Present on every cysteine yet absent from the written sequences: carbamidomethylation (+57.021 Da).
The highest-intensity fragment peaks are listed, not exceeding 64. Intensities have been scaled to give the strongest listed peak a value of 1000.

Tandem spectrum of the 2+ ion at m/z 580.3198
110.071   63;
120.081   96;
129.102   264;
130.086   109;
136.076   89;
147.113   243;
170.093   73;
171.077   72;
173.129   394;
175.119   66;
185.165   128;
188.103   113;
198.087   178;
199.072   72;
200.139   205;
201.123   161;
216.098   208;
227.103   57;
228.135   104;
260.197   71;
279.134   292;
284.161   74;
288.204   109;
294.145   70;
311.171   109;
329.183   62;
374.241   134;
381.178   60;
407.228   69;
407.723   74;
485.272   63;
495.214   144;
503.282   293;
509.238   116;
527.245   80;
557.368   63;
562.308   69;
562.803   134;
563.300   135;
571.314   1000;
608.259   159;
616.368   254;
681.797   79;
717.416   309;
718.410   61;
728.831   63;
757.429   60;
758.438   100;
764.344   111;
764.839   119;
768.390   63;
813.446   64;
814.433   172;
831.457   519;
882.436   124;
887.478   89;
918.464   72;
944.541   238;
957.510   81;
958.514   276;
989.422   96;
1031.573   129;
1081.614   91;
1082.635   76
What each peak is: y(1)-H2O (129.102), y(1)-NH3 (130.086), y(1) (147.113), internal-SI-CO (173.129), a(2) (188.103), b(2)-H2O (198.087), b(2)-NH3 (199.072), internal-IN-CO (200.139), internal-SI (201.123), b(2) (216.098), internal-IN (228.135), y(2) (260.197), b(3)-H2O (311.171), b(3) (329.183), y(3) (374.241), y(7)-H2O^2 (407.228), y(7)-NH3^2 (407.723), y(4)-H2O (485.272), y(4) (503.282), b(5)-NH3 (527.245), parent-H2O^2 (571.314), y(5) (616.368), y(6) (717.416), b(7)-H2O (768.390), y(7)-H2O (813.446), y(7)-NH3 (814.433), y(7) (831.457), b(8)-H2O (882.436), y(8) (944.541), y(9) (1031.573)
Best candidate: QSINTIENLK - confident
Modifications: none
Error: +0.5 ppm
Matched intensity: 63%
Bond coverage: 9 of 9
Source protein: Exocyst complex component 3 (exoc3, A0A8D3E4G4)
Protein positions: 100-109

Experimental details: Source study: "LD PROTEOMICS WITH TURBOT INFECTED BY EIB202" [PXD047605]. Species sampled: Scophthalmus maximus. Peptides were generated by digestion with trypsin. MS instrument: Q Exactive HF | fragmentation: HCD.